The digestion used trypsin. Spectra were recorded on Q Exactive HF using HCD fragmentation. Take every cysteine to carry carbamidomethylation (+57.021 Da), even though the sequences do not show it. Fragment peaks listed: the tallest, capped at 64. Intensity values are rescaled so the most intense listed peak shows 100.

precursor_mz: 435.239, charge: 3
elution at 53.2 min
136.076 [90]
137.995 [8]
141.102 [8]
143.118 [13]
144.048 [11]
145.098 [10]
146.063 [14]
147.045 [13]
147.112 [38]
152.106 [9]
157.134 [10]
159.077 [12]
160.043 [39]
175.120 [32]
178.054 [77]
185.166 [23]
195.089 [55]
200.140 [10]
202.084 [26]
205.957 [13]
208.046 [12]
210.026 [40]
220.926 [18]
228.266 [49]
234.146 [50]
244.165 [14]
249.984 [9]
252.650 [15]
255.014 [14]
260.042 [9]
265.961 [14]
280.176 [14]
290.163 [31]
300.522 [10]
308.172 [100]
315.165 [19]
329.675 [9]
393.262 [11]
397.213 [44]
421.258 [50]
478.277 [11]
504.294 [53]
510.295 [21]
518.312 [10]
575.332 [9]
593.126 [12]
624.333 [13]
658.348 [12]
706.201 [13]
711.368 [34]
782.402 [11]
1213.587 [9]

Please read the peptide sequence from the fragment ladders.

In neutral form, the 3+ precursor at m/z 435.239 has a mass of 1302.695 Da.

Here is the y series, read from the C-terminus and starting from water plus a proton (19.018):
y1 147.112: +128.094 = K
y2 234.146: +87.034 = S
y3 397.213: +163.067 = Y
y4 510.295: +113.082 = L/I
y5 624.333: +114.038 = N
y6 711.368: +87.035 = S
y7 782.402: +71.034 = A
Last y ion to whole peptide (MH+): 521.30 = an open gap

Reading from the N-terminal end, the b series starts at a proton (1.007):
b2 195.089: +194.082 = possibly G + H (order not shown)
b3 308.172: +113.083 = L/I
b4 421.258: +113.086 = L/I

Between the cleavages of b 421.258 and y 782.402, by the precursor mass: 101.05 = T

These singly charged ions give only part of the sequence: [194.082]LLTASNLYSK. Any L could be I.

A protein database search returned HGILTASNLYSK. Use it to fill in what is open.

194.082: HG, 194.080 by calculation
Whole peptide: calculated 1302.693 Da, measured 1302.695.

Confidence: almost certain, 99%
Annotation: 308.172 [b(3)+], 136.076 [Y immonium], 195.089 [b(2)+], 504.294 [b(5)-H2O+], 234.146 [y(2)+], 421.258 [b(4)+], 397.213 [y(3)+], 147.112 [y(1)+], 711.368 [y(6)+], 290.163 [b(3)-H2O+], 202.084 [int. SN], 510.295 [y(4)+], 315.165 [int. SNL], 252.650 [b(5)-H2O++], 280.176 [a(3)+], 624.333 [y(5)+], 159.077 [int. AS], 393.262 [a(4)+], 782.402 [y(7)+], 575.332 [b(6)-H2O+]